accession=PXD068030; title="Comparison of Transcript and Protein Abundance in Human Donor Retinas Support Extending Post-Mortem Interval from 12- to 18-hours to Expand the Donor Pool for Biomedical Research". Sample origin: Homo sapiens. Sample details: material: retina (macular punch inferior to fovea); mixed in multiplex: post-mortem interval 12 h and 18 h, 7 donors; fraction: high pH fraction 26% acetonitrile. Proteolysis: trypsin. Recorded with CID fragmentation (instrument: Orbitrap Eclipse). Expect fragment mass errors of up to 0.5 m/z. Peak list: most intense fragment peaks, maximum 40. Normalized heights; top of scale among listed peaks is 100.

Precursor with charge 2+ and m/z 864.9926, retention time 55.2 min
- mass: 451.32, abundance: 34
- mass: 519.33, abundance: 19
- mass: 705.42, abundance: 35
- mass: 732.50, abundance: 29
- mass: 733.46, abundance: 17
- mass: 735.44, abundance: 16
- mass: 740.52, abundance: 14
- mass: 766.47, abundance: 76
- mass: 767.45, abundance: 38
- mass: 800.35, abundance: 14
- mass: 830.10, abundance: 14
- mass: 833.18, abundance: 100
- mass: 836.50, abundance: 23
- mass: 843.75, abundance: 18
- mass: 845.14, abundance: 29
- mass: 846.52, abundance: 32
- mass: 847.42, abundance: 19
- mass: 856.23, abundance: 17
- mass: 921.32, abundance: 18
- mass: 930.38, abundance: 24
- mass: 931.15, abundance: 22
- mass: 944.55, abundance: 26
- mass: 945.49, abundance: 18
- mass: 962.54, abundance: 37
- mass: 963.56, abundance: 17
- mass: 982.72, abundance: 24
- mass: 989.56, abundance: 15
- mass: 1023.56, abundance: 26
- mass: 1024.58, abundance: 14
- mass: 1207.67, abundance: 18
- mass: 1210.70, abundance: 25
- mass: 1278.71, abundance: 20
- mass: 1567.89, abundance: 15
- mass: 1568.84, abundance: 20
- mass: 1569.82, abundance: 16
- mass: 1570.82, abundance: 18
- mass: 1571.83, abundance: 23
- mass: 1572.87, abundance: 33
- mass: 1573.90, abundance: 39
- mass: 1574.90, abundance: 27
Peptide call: (+304.21)-VN(+0.98)EVNQFAAK(+304.21)
Assignment confidence: 55%
Precursor neutral mass: 1727.971 Da
Fragment ions:
- mass: 451.32, abundance: 34, ion: y1+
- mass: 519.33, abundance: 19, ion: b2+
- mass: 705.42, abundance: 35, ion: ?
- mass: 732.50, abundance: 29, ion: ?
- mass: 733.46, abundance: 17, ion: ?
- mass: 735.44, abundance: 16, ion: ?
- mass: 740.52, abundance: 14, ion: y4+
- mass: 766.47, abundance: 76, ion: ?
- mass: 767.45, abundance: 38, ion: ?
- mass: 800.35, abundance: 14, ion: ?
- mass: 830.10, abundance: 14, ion: ?
- mass: 833.18, abundance: 100, ion: ?
- mass: 836.50, abundance: 23, ion: ?
- mass: 843.75, abundance: 18, ion: ?
- mass: 845.14, abundance: 29, ion: ?
- mass: 846.52, abundance: 32, ion: ?
- mass: 847.42, abundance: 19, ion: ?
- mass: 856.23, abundance: 17, ion: parent-H2O++
- mass: 921.32, abundance: 18, ion: ?
- mass: 930.38, abundance: 24, ion: ?
- mass: 931.15, abundance: 22, ion: ?
- mass: 944.55, abundance: 26, ion: ?
- mass: 945.49, abundance: 18, ion: ?
- mass: 962.54, abundance: 37, ion: ?
- mass: 963.56, abundance: 17, ion: ?
- mass: 982.72, abundance: 24, ion: y6+
- mass: 989.56, abundance: 15, ion: b6+
- mass: 1023.56, abundance: 26, ion: ?
- mass: 1024.58, abundance: 14, ion: ?
- mass: 1207.67, abundance: 18, ion: b8+
- mass: 1210.70, abundance: 25, ion: y8+
- mass: 1278.71, abundance: 20, ion: b9+
- mass: 1567.89, abundance: 15, ion: ?
- mass: 1568.84, abundance: 20, ion: ?
- mass: 1569.82, abundance: 16, ion: ?
- mass: 1570.82, abundance: 18, ion: ?
- mass: 1571.83, abundance: 23, ion: ?
- mass: 1572.87, abundance: 33, ion: ?
- mass: 1573.90, abundance: 39, ion: ?
- mass: 1574.90, abundance: 27, ion: ?